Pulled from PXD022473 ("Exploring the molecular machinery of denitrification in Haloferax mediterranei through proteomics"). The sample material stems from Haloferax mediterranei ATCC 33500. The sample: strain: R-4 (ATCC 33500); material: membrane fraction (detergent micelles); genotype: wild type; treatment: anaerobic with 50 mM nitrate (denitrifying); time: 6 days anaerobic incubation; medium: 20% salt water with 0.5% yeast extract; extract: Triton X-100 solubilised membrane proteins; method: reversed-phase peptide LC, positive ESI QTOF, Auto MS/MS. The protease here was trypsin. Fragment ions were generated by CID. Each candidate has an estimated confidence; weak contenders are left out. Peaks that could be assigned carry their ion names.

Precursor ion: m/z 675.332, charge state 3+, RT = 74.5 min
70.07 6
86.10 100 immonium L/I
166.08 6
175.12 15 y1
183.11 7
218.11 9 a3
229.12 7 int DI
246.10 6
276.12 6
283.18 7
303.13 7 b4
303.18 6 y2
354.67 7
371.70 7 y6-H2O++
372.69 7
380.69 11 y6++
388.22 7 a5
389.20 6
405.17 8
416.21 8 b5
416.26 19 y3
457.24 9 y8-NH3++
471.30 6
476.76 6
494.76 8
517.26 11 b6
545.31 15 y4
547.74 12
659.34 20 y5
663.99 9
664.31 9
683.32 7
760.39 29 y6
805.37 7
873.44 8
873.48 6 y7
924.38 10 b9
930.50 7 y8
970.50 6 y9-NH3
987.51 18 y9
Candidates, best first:
1) TGSGITYEDIGGLTNEIQR [0.99]
PTMs: none | Theoretical neutral mass: 2022.9858 Da | Intensity explained: 70% | Bonds covered: 13 of 18 | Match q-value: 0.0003 | Protein: AAA family ATPase (aaa, I3R764) | Observed mass: 2022.974 Da